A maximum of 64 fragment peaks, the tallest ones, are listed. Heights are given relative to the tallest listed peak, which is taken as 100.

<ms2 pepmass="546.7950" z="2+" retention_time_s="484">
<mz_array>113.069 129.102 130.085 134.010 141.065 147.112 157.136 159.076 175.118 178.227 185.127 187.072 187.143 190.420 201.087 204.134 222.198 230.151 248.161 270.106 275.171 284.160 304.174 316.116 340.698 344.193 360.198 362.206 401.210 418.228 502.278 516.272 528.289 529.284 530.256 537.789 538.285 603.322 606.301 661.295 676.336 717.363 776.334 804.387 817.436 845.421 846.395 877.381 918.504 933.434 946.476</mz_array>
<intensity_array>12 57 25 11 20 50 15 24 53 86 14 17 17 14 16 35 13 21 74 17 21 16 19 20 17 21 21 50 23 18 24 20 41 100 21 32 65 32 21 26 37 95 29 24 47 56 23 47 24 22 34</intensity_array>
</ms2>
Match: RFPTTNQTK
ID confidence: 99%
Other candidates: none found
Formula: C47H77N15O15; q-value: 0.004; Precursor neutral mass: 1091.575 Da
Matched peaks:
129.102	y1-H2O
130.085	y1-NH3
147.112	y1
230.151	y2-H2O
248.161	y2
304.174	b2
502.278	b4
537.789	prec-H2O++
538.285	prec-NH3++
603.322	b5
717.363	b6
845.421	b7
946.476	b8

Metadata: organism=Pyropia haitanensis. Digestion was done with trypsin. Fragmentation: HCD; instrument: Orbitrap Fusion Lumos.